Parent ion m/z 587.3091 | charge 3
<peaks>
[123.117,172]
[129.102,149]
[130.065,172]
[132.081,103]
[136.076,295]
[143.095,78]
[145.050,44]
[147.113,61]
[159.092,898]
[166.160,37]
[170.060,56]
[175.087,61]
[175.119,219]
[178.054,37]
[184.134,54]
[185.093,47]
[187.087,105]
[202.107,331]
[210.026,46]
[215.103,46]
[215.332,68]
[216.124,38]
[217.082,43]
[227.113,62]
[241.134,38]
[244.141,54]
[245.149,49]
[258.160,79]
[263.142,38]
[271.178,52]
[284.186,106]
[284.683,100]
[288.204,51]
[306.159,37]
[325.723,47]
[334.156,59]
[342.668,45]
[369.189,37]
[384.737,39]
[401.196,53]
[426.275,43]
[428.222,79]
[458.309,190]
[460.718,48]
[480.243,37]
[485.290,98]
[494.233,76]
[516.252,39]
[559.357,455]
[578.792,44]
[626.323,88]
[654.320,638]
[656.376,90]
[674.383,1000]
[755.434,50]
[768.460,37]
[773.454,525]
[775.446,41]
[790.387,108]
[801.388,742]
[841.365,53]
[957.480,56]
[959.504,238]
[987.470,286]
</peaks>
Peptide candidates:
  SRPSPEFWVDTGILR | 0.99
Modifications: none
Molecular formula: C80H122N22O23
Monoisotopic mass: 1758.9053 Da
Precursor error: +0.1 ppm
Share of listed intensity explained: 64%
Protein match: Uncharacterized protein (Esi_0173_0067, D7FN35)
Location: 1170-1184
Precursor neutral mass: 1758.905 Da
Order not shown by the fragments: S1-R2, P3-S4, G12-I13
Peak identities:
  175.12 y1
  288.20 y2
  458.31 y4
  559.36 y5
  674.38 y6
  773.45 y7
  244.14 b2
  428.22 b4
  263.14 b5^2
  654.32 b6
  801.39 b7
  401.20 b7^2
  987.47 b8
  494.23 b8^2
  271.18 y2-17
  656.38 y6-18
  755.43 y7-18
  227.11 b2-17
  626.32 a6
  185.09 int PS
  215.10 int VD
  217.08 int DT
  306.16 int FW-28
  334.16 int FW
  159.09 imm(W)

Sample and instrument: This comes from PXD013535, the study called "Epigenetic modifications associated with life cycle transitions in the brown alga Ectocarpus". Species sampled: Ectocarpus siliculosus. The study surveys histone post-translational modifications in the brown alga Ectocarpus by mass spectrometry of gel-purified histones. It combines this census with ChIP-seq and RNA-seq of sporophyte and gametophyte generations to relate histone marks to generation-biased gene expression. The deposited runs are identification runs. Sample details: strain: Ec32; material: histones from isolated nuclei; extract: acid-extracted histones, SDS-PAGE gel band, protease digest. The digesting enzyme was trypsin. Spectra from Q Exactive HF-X, fragmentation method HCD.